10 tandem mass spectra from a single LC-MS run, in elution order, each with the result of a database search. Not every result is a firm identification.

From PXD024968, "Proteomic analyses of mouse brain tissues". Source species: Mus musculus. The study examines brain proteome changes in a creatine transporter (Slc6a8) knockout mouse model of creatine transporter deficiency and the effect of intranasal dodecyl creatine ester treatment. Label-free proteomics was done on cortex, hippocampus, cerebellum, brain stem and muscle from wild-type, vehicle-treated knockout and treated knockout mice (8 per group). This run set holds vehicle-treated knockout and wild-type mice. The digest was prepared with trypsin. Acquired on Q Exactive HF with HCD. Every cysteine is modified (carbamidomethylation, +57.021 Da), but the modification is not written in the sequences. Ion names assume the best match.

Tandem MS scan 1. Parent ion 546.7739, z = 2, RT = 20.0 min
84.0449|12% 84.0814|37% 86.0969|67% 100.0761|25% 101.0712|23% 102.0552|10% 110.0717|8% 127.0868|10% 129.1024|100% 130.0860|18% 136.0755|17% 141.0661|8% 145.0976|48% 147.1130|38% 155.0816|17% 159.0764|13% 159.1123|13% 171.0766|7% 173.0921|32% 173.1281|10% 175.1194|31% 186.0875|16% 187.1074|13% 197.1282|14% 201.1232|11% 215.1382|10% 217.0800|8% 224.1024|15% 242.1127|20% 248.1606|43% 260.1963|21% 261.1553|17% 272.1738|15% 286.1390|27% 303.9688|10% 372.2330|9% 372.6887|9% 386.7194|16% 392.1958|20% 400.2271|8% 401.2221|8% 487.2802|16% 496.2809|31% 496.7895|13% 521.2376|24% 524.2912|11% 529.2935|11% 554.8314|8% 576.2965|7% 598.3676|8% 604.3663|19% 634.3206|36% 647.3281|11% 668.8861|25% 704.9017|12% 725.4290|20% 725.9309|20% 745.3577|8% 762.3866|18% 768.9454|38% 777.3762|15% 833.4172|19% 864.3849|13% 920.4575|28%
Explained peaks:
- y1 +K, 147.1130
- y2 +N, 261.1553
- y3 +M, 392.1958
- y4 +E, 521.2376
- y5 +I, 634.3206
- y6 +Q, 762.3866
- y7 +A, 833.4172
- y8 +S, 920.4575
- b2 +AT, 173.0921
- y1-H2O, 129.1024
- y1-NH3, 130.0860
- y6-NH3, 745.3577
- y6-H2O++, 372.6887
- b2-H2O, 155.0816
- b3-H2O, 242.1127
- a2, 145.0976
- imm. E-H2O, 84.0449
- imm. K-NH3, 84.0814
- imm. L/I, 86.0969
- imm. Q, 101.0712
- imm. E, 102.0552
Candidate peptides: {"ATSAQIEMNK": "99%"}
PTMs: none
Elemental formula: C44H77N13O17S
Specificity: one end was not made by the enzyme
Order not fixed by the main ion series: A1-T2

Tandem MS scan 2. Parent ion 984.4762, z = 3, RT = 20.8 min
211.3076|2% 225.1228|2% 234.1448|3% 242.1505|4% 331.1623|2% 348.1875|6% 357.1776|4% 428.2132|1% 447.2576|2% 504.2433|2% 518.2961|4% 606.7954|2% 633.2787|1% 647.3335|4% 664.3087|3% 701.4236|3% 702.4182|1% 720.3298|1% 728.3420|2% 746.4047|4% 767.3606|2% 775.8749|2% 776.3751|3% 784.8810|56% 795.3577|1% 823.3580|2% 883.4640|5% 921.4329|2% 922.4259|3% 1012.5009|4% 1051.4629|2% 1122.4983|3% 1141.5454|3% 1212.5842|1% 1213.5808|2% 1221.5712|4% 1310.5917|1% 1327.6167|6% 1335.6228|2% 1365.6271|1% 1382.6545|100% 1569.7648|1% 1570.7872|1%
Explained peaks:
- y2 +SK, 234.1448
- y3 +N, 348.1875
- y7, 720.3298
- y13, 1310.5917
- y3-NH3, 331.1623
Candidate peptides: {"ESGPPHMKSFVTRVSVGEFSAEGEGNSK with an M+1 precursor": "30%"}

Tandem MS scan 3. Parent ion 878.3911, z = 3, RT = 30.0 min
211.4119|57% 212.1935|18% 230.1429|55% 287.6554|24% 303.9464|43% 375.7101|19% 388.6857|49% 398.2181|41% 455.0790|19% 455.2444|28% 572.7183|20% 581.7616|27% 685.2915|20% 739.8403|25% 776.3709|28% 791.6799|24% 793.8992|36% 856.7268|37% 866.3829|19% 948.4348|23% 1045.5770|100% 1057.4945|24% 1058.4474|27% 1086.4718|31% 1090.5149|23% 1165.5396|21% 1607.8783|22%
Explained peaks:
- y3++ +QRR, 230.1429
- y4++ +D, 287.6554
- y6 +SD, 776.3709
- y6++, 388.6857
- y10++, 581.7616
- b3 +LFH, 398.2181
- b4 +G, 455.2444
- y9-NH3, 1058.4474
- prec-CH4SO+++, 856.7268
Candidate peptides: {"LFHGHM(ox)DECLTISPSDSDDQRR with an M+1 precursor": "85%"}
PTMs: oxidation on M6
Elemental formula: C107H166N34O40S2
Order not fixed by the main ion series: L1-H3, H5-I12, S13-D16, S17-D18, Q20-R22

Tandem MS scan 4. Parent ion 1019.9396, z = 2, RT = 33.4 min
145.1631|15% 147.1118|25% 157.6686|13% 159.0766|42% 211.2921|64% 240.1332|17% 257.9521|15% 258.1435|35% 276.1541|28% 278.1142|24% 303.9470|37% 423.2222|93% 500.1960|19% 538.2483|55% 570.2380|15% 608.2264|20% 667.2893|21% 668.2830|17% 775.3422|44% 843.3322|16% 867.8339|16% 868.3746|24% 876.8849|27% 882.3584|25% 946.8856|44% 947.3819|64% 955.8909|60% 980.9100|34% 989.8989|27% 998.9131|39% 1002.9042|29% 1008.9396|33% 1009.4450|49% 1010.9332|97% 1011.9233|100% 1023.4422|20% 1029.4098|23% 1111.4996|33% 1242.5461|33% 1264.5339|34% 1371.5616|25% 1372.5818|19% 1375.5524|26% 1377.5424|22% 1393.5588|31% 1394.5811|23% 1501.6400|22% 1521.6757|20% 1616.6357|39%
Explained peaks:
- y1 +K, 147.1118
- y2 +E, 276.1541
- y3 +F, 423.2222
- y4 +D, 538.2483
- y5 +E, 667.2893
- y9, 1111.4996
- y10 +M, 1242.5461
- y11 +E(na), 1393.5588
- y12 +K, 1521.6757
- b2 +SA, 159.0766
- b12, 1372.5818
- b13 +E, 1501.6400
- b14 +D, 1616.6357
- b15++ +F, 882.3584
- b16++ +E, 946.8856
- y2-H2O, 258.1435
- y8-NH3, 1023.4422
- y11-H2O, 1375.5524
- b5-H2O, 500.1960
- prec-H2O++, 1010.9332
- b16++ isotope, 947.3819
Candidate peptides: {"SAETEKEMANMKEDFEK with a sodium ion in place of a proton (+21.982 Da) (unlocalised)": "90%"}

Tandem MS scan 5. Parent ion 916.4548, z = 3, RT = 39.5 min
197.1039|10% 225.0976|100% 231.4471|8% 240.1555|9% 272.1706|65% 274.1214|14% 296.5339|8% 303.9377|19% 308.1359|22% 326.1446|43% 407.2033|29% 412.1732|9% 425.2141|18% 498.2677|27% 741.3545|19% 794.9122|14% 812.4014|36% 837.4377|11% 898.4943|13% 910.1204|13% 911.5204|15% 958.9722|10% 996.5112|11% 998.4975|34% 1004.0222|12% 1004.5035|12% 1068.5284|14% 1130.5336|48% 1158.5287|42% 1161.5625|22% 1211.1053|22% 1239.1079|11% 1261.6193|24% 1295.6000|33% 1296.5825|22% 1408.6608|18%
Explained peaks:
- y2 +PR, 272.1706
- y4 +PE, 498.2677
- y6 +GW, 741.3545
- y7 +A, 812.4014
- y9 +SV, 998.4975
- y10 +C, 1158.5287
- y11 +H, 1295.6000
- y12 +L, 1408.6608
- y17++, 1004.0222
- y18++ +E, 1068.5284
- y19++ +W, 1161.5625
- y20++ +V, 1211.1053
- y21++ +T, 1261.6193
- b2 +SH, 225.0976
- b3 +T, 326.1446
- b4 +V, 425.2141
- b13++, 794.9122
- b3-H2O, 308.1359
- b4-H2O, 407.2033
- b16-H2O++, 958.9722
- a2, 197.1039
- prec-H2O+++, 910.1204
Candidate peptides: {"SHTVWEKENVKLHCSVAGWPEPR with an M+1 precursor": "99%"}
PTMs: only the fixed ones
Elemental formula: C122H184N36O35S
Order not fixed by the main ion series: S1-H2, K7-K11, S15-V16, G18-W19, P20-E21, P22-R23

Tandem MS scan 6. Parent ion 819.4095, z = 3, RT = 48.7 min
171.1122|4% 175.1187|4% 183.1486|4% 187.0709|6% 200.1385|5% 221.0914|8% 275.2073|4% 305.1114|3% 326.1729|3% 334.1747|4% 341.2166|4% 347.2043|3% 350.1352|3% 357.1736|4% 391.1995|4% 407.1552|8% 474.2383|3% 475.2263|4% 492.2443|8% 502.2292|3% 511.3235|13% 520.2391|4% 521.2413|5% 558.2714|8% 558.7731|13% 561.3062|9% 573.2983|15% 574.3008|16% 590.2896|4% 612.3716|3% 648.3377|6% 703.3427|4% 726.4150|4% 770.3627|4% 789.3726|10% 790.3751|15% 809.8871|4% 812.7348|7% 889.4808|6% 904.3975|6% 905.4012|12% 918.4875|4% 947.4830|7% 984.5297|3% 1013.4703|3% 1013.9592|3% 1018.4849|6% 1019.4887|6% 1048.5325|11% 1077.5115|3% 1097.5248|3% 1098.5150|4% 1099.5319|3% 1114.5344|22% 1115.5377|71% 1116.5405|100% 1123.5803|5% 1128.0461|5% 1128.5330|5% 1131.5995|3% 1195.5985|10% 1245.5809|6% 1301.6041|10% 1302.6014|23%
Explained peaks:
- y5, 511.3235
- y6 +T, 612.3716
- y7 +N, 726.4150
- y8 +Y, 889.4808
- y10 +SF, 1123.5803
- b8, 984.5297
- y19-NH3++, 1098.5150
- prec-H2O+++, 812.7348
Candidate peptides: {"LKEIEKQDDMTSFYNTPPLGK with an M+2 precursor": "80%", "LKEIEKQ(deam)DDMTSFYNTPPLGK with an M+1 precursor": "5%"}
The 1 Da shift has two readings: isotope or deamidation.

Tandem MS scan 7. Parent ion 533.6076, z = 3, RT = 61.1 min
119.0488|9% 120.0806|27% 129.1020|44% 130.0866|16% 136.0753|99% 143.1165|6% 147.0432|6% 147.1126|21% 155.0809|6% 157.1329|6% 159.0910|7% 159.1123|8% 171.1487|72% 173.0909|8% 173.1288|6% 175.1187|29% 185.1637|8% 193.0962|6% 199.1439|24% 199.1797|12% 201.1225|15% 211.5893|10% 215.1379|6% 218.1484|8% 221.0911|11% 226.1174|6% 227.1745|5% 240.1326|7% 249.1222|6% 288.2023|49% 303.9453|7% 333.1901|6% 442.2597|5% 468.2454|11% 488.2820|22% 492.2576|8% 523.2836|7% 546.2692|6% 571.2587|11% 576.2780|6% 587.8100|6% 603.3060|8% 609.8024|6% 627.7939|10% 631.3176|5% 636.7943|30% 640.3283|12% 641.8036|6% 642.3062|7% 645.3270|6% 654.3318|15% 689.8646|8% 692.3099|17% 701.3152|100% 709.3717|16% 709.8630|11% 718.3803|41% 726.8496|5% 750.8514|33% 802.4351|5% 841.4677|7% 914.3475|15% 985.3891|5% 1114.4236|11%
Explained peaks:
- y1 +K, 147.1126
- y2 +A, 218.1484
- y3++ +V, 159.1123
- y12++, 640.3283
- y13++ +V, 689.8646
- y14++ +G, 718.3803
- b2 +YG, 221.0911
- y1-H2O, 129.1020
- y1-NH3, 130.0866
- y2-NH3, 201.1225
- y11-H2O++, 587.8100
- y12-H2O++, 631.3176
- y14-H2O++, 709.3717
- y14-NH3++, 709.8630
- a2, 193.0962
- imm. Y, 136.0753
Candidate peptides: {"YGVSEPLASNIIVAK + a calcium ion in place of two protons (+37.947 Da) (site open)": "40%"}

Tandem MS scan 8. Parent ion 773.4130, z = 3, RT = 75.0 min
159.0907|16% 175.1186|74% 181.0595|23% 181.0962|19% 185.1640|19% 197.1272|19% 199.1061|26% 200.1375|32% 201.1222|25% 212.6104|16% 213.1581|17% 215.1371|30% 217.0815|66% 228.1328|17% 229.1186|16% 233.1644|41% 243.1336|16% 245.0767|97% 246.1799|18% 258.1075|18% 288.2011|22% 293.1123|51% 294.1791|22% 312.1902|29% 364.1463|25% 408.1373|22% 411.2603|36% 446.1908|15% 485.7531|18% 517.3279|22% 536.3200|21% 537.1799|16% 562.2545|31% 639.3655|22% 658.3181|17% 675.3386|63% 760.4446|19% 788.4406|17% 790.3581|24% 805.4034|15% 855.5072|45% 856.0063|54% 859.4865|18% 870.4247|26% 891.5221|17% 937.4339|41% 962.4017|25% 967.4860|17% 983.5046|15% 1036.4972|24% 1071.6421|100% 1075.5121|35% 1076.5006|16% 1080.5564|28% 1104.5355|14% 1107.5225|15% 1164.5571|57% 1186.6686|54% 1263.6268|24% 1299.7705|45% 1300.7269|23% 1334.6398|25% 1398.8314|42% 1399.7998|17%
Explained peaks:
- y2 +VK, 246.1799
- y5 +GLT, 517.3279
- y7 +KD, 760.4446
- y10 +PTI, 1071.6421
- y10++, 536.3200
- y11 +D, 1186.6686
- y12 +L, 1299.7705
- y13 +V, 1398.8314
- y16++ +PTI, 855.5072
- b2 +DE, 245.0767
- b3 +Y, 408.1373
- b4 +E, 537.1799
- a2, 217.0815
- internal-PTI-H2O, 294.1791
- internal-PTI, 312.1902
- internal-YEA, 364.1463
- internal-PTIV, 411.2603
- internal-PTIVLD, 639.3655
- y16++ isotope, 856.0063
Candidate peptides: {"DEYEAPTIVLDPTIKDGLTVK with an M+1 precursor": "99%"}
PTMs: none
Elemental formula: C104H169N23O36
Order not fixed by the main ion series: D1-E2, P6-I8, P12-I14, K15-D16, G17-T19, V20-K21

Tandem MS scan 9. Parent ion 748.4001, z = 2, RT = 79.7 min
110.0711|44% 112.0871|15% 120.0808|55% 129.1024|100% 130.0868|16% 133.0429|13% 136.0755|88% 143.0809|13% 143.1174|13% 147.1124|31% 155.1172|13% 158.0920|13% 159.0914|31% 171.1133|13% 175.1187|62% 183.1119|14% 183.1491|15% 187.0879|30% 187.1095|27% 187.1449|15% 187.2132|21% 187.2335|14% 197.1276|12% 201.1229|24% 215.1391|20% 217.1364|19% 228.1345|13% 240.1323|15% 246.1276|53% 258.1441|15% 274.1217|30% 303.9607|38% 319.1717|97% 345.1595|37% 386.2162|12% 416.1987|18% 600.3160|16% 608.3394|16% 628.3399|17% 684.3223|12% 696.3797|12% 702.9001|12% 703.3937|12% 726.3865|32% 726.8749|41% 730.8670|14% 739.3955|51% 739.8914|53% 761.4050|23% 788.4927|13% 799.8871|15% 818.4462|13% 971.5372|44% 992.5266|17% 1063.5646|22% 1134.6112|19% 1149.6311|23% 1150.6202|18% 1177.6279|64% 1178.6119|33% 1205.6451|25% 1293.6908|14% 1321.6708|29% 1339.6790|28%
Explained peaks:
- y1 +R, 175.1187
- y3 +SG, 319.1717
- y6 +LTE(na), 684.3223
- b2 +CL, 274.1217
- b3 +A, 345.1595
- b4 +A, 416.1987
- b6 +AL, 600.3160
- b11, 1177.6279
- b13 +SG, 1321.6708
- y1-NH3, 158.0920
- y9-NH3, 992.5266
- y10-NH3, 1063.5646
- y11-NH3, 1134.6112
- y12-NH3, 1205.6451
- a1, 133.0429
- a2, 246.1276
- a11, 1149.6311
- a13, 1293.6908
- prec-H2O++, 739.3955
- prec-NH3++, 739.8914
- imm. R-NH3, 112.0871
Candidate peptides: {"CLAAALIVLTESGR + a sodium ion in place of a proton (+21.982 Da) (site open)": "90%"}

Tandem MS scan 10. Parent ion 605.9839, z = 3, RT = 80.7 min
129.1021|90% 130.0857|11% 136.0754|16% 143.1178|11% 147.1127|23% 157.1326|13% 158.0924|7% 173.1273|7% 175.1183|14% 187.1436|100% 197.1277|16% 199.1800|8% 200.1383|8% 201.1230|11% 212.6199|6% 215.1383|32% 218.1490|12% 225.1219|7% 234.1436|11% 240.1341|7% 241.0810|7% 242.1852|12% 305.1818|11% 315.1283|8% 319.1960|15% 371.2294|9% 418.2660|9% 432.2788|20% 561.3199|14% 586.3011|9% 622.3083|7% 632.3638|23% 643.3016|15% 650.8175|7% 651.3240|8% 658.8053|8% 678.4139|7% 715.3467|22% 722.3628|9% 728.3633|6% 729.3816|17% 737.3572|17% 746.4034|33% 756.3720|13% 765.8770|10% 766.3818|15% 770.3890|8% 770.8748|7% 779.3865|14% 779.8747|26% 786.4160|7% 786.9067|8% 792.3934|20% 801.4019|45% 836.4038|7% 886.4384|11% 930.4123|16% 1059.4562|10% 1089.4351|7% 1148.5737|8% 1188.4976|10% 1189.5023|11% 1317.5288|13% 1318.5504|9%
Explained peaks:
- y1 +K, 147.1127
- y2 +S, 234.1436
- y3 +A, 305.1818
- y4 +I, 418.2660
- y6 +FI, 678.4139
- y11++, 622.3083
- y13++ +LS, 722.3628
- y14++ +S, 765.8770
- y15++ +A, 801.4019
- b2 +TL, 215.1383
- y1-H2O, 129.1021
- y1-NH3, 130.0857
- y4-NH3++, 201.1230
- y15-H2O++, 792.3934
- b2-H2O, 197.1277
- a2, 187.1436
- y14++ isotope, 766.3818
Candidate peptides: {"TLASLSPETSLFIIASK + a calcium ion in place of two protons (+37.947 Da) (site open)": "90%"}